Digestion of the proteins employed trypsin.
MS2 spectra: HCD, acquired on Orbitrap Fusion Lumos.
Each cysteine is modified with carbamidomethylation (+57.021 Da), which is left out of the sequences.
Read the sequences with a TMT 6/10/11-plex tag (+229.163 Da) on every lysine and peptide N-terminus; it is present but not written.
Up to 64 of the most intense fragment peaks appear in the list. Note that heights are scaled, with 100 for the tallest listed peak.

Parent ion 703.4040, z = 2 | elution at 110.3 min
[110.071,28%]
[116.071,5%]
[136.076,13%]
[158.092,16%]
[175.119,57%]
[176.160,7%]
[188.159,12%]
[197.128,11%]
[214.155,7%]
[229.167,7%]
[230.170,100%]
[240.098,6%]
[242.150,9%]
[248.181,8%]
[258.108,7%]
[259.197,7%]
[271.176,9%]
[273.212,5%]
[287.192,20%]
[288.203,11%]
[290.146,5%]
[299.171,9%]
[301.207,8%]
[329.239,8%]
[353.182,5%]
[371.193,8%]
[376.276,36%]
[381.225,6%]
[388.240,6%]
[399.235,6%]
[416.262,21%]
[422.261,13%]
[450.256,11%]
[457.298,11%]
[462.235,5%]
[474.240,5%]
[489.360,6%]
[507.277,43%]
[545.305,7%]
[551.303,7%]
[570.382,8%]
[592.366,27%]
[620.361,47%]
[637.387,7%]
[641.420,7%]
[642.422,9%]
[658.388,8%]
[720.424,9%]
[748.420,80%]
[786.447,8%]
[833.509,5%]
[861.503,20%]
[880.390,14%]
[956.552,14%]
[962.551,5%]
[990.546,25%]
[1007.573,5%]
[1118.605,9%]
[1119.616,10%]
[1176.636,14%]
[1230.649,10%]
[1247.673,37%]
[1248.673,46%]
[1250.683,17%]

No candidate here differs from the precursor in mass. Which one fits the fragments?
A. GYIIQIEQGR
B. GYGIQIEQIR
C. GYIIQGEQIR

B = GYGIQIEQIR. b and y ions matched in the spectrum: 5 for A, 16 for B and 11 for C.

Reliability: very high
Fragment ions: imm. Y at 136.076, y1-17 at 158.092, y1 at 175.119, internal-IQ-28 at 214.155, intact tag at 230.170, internal-EQ-18 at 240.098, internal-IQ at 242.150, internal-EQ at 258.108, a1 at 259.197, y2-17 at 271.176, b1 at 287.192, y2 at 288.203, internal-GIQ at 299.171, internal-QIE-18 at 353.182, internal-QIE at 371.193, y3-17 at 399.235, y3 at 416.262, a2 at 422.261, b2 at 450.256, internal-YGIQ at 462.235, b3 at 507.277, y4 at 545.305, y9-18^2 at 551.303, a4 at 592.366, b4 at 620.361, y5 at 658.388, a5 at 720.424, b5 at 748.420, y6 at 786.447, a6 at 833.509, b6 at 861.503, y8 at 956.552, a7 at 962.551, b7 at 990.546, b8 at 1118.605, y9 at 1119.616